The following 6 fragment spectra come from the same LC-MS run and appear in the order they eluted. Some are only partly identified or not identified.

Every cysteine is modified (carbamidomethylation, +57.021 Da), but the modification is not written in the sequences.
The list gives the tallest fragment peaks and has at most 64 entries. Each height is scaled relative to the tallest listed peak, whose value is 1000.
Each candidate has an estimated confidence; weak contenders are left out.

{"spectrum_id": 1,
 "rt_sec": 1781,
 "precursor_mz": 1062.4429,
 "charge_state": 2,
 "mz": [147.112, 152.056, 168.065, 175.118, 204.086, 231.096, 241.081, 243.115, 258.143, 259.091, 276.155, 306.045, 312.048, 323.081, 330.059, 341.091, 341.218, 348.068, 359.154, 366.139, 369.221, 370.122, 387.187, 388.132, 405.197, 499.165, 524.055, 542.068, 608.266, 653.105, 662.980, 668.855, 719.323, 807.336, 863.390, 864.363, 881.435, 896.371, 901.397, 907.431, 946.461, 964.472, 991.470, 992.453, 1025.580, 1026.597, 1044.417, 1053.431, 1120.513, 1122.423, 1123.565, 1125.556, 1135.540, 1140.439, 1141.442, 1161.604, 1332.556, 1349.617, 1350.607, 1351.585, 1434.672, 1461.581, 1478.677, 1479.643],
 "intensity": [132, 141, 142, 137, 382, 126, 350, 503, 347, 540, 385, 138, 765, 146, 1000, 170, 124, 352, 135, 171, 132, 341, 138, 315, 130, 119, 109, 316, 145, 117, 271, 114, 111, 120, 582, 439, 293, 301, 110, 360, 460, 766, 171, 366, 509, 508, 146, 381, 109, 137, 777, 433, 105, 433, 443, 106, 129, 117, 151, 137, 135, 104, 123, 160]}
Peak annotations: 147.112 y1; 231.096 a2; 241.081 b2-H2O; 258.143 y2-H2O; 259.091 b2; 276.155 y2; 359.154 int. QET; 370.122 b3-H2O; 387.187 y3-H2O; 388.132 b3; 405.197 y3; 499.165 b4-H2O; 807.336 y7; 864.363 y8; 992.453 y9; 1053.431 precursor-H2O++; 1350.607 y12; 1461.581 b13; 1479.643 y13
Potential peptides:
#1 EEEEQETQEKGSGQ(deam)EEEK (0.65)
#2 EEEEQETQ(deam)EKGSGQEEEK (0.15)
#3 EEEEQETQEKGSGQEEEK picked at isotope +1 (0.10)

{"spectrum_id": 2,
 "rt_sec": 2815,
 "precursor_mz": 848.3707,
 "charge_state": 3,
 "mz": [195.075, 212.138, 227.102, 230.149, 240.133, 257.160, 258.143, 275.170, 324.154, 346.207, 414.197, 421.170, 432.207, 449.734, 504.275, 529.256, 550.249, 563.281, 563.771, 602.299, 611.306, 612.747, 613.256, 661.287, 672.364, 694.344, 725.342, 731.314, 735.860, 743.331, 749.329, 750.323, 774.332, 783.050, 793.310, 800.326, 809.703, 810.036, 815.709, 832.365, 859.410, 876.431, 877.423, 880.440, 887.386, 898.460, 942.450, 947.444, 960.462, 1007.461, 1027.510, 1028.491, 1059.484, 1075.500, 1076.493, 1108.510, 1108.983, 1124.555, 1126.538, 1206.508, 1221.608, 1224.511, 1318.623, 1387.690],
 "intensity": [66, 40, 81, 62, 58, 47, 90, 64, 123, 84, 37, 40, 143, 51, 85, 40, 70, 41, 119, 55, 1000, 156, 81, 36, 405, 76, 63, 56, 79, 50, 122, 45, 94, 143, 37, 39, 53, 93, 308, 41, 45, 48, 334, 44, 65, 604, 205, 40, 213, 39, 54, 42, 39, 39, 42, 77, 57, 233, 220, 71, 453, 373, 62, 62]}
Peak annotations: 212.138 b2-H2O; 227.102 int. PE; 230.149 b2; 257.160 y2-H2O; 258.143 y2-NH3; 275.170 y2; 324.154 int. PPE; 346.207 y3; 414.197 b4-H2O; 432.207 b4; 449.734 y9++; 504.275 y5; 529.256 b10-H3PO4++; 550.249 int. PPEPE; 602.299 y12-H2O++; 611.306 y12++; 661.287 b12-H3PO4++; 672.364 y7; 694.344 y14-H3PO4++; 731.314 b7-H2O; 743.331 y14++; 749.329 b7; 774.332 b14-H3PO4++; 815.709 precursor-H3PO4+++; 859.410 b8-H2O; 877.423 b8; 887.386 b16-H3PO4++; 898.460 y9; 960.462 b9-H3PO4; 1007.461 y19-H3PO4++; 1027.510 y10; 1124.555 y11; 1221.608 y12; 1224.511 b11-H3PO4; 1387.690 y14-H3PO4
Potential peptides:
#1 KTSN(deam)STEKT(ph)PS(ph)PPEPEPAGTAQK (0.90)

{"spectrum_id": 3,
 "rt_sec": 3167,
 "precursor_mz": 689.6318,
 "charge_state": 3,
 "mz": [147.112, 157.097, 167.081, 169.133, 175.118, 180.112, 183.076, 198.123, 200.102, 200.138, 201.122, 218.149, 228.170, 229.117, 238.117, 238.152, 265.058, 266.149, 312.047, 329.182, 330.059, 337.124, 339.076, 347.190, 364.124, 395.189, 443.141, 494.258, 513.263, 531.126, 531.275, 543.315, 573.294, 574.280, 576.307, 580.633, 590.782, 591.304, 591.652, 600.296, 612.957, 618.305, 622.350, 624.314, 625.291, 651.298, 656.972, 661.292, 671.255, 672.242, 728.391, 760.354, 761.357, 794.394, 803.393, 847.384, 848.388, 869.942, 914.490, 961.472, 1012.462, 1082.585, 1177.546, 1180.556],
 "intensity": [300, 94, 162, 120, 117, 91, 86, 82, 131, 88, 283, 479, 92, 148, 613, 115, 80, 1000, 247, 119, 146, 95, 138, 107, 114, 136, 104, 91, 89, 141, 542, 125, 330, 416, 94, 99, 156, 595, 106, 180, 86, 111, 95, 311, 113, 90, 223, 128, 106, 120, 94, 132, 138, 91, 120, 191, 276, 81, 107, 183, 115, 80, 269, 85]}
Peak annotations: 147.112 y1; 167.081 b2-H3PO4; 200.138 y2-H2O; 201.122 y2-NH3; 218.149 y2; 228.170 int. VK; 229.117 int. VE; 265.058 b2; 266.149 b3-H3PO4; 329.182 y3-H2O; 347.190 y3; 364.124 b3; 395.189 b4-H3PO4; 494.258 b5-H3PO4; 513.263 y5-H2O; 531.275 y5; 590.782 y11++; 600.296 y6-H3PO4; 622.350 b6-H3PO4; 625.291 y12-H3PO4++; 656.972 precursor-H3PO4+++; 728.391 y7-H3PO4; 803.393 y15-H3PO4++; 914.490 y9-H3PO4; 1012.462 y9; 1082.585 y11-H3PO4; 1180.556 y11
Potential peptides:
#1 S(ph)PVEVKS(ph)PASVKS(ph)PSEAK (0.75)
#2 S(ph)PVEVKS(ph)PAS(ph)VKSPSEAK (0.20)

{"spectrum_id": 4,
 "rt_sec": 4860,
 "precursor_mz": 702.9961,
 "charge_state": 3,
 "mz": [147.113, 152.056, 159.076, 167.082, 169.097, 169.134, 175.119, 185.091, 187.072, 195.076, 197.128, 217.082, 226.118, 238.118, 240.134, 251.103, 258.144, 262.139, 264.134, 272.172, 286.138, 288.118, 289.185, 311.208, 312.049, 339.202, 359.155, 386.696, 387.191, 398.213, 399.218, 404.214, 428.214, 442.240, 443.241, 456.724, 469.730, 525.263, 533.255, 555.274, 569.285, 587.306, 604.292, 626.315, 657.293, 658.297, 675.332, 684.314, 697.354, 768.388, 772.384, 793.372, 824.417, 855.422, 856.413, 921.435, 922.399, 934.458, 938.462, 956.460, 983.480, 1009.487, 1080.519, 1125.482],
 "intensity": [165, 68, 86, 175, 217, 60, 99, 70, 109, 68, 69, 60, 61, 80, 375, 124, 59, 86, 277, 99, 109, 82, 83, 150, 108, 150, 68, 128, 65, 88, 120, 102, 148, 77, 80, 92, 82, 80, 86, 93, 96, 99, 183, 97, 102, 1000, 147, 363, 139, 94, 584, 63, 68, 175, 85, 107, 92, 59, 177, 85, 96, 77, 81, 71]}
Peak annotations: 147.113 y1; 159.076 a2; 169.097 int. PA; 169.134 int. VP-CO; 187.072 b2; 197.128 int. VP; 217.082 int. TD; 240.134 int. PAA; 258.144 a3; 286.138 b3; 288.118 int. TDA; 289.185 y3; 339.202 int. VPAA; 359.155 int. TDAA; 386.696 y8++; 387.191 y4-NH3; 404.214 y4; 428.214 y9-H3PO4++; 525.263 b6; 533.255 y5; 555.274 int. PAAVTD; 604.292 y6; 658.297 y7-NH3; 675.332 y7; 772.384 y8; 855.422 y9-H3PO4; 956.460 y10-H3PO4; 1125.482 y11
Potential peptides:
#1 ADVPAAVTDAAATT(ph)PAAEDAAK (0.98)

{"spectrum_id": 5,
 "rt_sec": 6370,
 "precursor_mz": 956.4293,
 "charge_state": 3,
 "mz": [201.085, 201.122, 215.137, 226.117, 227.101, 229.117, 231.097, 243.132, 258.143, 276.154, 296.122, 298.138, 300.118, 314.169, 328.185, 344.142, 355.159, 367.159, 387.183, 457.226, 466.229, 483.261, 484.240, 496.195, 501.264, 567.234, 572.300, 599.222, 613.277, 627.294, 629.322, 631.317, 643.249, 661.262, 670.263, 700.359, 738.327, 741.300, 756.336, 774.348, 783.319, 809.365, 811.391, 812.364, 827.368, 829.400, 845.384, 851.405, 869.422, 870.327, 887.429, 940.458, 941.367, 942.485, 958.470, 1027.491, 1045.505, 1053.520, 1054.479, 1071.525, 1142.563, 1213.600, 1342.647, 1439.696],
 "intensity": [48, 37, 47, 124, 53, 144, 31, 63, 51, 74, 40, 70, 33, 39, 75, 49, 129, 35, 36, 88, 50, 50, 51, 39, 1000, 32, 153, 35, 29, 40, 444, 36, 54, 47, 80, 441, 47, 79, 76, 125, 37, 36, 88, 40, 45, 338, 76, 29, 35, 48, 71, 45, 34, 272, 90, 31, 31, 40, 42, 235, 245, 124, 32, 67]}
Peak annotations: 201.085 int. Q(deam)A; 201.122 a2; 215.137 int. EL-CO; 226.117 int. PQ; 227.101 int. PQ(deam); 229.117 b2; 231.097 int. TE; 243.132 int. EL; 258.143 y2-H2O; 276.154 y2; 298.138 int. PQ(deam)A; 314.169 int. ELA; 328.185 b3; 344.142 int. DVE; 355.159 int. PQE; 387.183 y3-NH3; 457.226 b4; 484.240 y4-NH3; 501.264 y4; 572.300 y5; 627.294 b6-H2O; 629.322 y6; 700.359 y7; 756.336 b7-H2O; 774.348 b7; 811.391 y8-H2O; 829.400 y8; 869.422 b8-H2O; 887.429 b8; 940.458 b9-H2O; 942.485 y9; 958.470 b9; 1027.491 b10-H2O; 1045.505 b10; 1053.520 y10-H2O; 1071.525 y10; 1142.563 y11; 1213.600 y12; 1342.647 y13; 1439.696 y14
Potential peptides:
#1 IDVESTELASS(ph)ESPQ(deam)AAELEAGAPQEK (0.50)
#2 IDVESTELASSES(ph)PQAAELEAGAPQEK picked at isotope +1 (0.35)

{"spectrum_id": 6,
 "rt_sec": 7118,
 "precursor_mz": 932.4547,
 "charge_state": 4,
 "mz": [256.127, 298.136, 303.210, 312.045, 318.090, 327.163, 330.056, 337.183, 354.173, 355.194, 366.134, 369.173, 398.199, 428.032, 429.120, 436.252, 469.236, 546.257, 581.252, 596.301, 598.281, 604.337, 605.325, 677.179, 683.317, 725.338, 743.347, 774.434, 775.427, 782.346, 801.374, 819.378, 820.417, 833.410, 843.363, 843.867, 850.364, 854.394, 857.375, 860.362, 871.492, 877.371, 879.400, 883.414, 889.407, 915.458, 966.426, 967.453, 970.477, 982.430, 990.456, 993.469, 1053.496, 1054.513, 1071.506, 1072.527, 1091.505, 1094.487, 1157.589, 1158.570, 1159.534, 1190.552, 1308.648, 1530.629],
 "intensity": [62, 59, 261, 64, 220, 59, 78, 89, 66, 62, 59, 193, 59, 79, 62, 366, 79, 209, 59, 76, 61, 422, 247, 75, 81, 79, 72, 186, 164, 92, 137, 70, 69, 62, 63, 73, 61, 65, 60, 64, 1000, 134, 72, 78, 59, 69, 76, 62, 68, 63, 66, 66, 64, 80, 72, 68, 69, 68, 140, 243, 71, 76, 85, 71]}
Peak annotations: 256.127 int. GTP; 298.136 int. APE; 355.194 int. PGIS; 436.252 y8++; 604.337 y5; 725.338 b7-H2O; 743.347 b7; 774.434 y7; 871.492 y8; 970.477 b10; 1053.496 b11-H2O; 1054.513 b11-NH3; 1071.506 b11; 1157.589 y11; 1308.648 b14-H2O
Potential peptides:
#1 EEGVSQLGLGTPSAPES(ph)PGKPVSGVQGNDPGISLTQR picked at isotope +1 (0.35)
#2 EEGVSQLGLGTPSAPESPGKPVS(ph)GVQGNDPGISLTQR picked at isotope +1 (0.10)
#3 EEGVSQLGLGTPS(ph)APESPGKPVSGVQGNDPGISLTQR picked at isotope +1 (0.05)
#4 EEGVSQLGLGT(ph)PSAPESPGKPVSGVQGNDPGISLTQR picked at isotope +1 (0.05)

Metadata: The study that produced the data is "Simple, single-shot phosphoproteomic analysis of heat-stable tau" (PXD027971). Species listed for the study: Macaca mulatta and Rattus norvegicus. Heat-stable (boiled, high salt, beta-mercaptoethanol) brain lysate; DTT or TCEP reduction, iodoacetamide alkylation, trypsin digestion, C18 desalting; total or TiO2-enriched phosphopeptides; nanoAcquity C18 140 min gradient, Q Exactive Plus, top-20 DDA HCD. Protein cleavage by trypsin.